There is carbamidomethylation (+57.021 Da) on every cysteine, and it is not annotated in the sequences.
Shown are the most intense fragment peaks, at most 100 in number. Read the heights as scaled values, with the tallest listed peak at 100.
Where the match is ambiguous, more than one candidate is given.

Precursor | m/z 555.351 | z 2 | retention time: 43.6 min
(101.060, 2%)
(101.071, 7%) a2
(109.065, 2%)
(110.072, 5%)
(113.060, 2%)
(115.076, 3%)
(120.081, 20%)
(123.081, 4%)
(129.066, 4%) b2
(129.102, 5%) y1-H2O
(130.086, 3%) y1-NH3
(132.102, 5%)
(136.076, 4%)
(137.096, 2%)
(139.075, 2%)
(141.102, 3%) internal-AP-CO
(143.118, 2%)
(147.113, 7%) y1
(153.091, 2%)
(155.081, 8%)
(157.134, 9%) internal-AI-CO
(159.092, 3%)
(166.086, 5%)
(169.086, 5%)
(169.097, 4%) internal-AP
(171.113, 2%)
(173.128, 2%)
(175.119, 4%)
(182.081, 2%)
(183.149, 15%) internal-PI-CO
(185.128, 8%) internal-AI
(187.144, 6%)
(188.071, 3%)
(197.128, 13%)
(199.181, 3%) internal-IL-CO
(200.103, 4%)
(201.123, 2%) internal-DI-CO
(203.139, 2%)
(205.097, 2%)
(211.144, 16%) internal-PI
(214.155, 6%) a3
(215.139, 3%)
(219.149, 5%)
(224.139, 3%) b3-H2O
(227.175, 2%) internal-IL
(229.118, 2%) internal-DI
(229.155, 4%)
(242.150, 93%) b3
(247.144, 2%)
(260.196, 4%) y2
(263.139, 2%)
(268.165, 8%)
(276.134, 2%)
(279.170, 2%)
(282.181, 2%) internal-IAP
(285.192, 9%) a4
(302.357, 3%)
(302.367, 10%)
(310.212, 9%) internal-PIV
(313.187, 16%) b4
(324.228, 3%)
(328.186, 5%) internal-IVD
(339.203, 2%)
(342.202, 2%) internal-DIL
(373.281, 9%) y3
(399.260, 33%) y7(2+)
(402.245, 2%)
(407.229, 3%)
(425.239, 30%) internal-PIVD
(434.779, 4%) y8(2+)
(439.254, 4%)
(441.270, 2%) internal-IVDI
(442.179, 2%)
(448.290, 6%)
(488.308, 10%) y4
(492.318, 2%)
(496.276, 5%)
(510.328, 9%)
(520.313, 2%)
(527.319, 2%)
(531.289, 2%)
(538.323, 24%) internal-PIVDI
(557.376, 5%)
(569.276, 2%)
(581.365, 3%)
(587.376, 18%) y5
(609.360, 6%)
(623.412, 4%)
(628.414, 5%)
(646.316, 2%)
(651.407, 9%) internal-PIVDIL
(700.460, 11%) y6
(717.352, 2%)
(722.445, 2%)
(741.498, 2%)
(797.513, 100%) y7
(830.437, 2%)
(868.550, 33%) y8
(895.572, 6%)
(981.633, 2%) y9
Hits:
* GAIAPIVDILK: 0.99
Modifications: none | Calculated monoisotopic mass: 1108.6856 Da | Matched intensity: 68% | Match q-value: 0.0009

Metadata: The sample was prepared from Legionella pneumophila. The digesting enzyme was trypsin. MS2 spectra: HCD, acquired on Q Exactive.